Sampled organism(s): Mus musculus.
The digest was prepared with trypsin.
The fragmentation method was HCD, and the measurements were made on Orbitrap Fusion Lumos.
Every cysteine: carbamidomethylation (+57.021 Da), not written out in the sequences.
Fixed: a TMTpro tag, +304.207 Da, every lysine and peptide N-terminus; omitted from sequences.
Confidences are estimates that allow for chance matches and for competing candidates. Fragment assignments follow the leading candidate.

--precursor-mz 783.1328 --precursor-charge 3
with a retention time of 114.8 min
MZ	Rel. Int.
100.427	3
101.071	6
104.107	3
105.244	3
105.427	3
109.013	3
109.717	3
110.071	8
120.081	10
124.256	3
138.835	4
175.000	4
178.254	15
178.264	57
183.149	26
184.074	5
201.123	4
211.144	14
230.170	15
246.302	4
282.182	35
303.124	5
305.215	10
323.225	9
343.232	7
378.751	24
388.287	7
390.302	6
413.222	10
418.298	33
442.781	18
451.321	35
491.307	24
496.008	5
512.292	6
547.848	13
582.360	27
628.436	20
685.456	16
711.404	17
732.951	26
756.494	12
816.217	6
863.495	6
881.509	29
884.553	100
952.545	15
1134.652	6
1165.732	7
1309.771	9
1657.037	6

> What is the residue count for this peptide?
It contains 17 residues.

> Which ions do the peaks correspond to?
- 451.321: y1 +K
- 582.360: y2 +M
- 711.404: y3 +E
- 881.509: y5 +GL
- 952.545: y6 +A
- 418.298: b1 +L
- 628.436: b3 +PI
- 685.456: b4 +G
- 756.494: b5 +A
- 884.553: b6 +Q
- 1165.732: b9 +PLA
- 863.495: y5-H2O
- 390.302: a1
- 183.149: internal PI-CO
- 211.144: internal PI
- 282.182: internal PLA
- 413.222: internal PLAM
- 512.292: internal PLAMV
- 101.071: imm(Q)
- 305.215: tag ion

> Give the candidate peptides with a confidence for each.
LPIGAQPLAMVAGLEMK
Confidence: high

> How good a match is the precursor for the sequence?
By calculation the m/z is 783.1294, which means an error of +4.3 ppm.

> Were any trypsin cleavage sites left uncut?
There are none.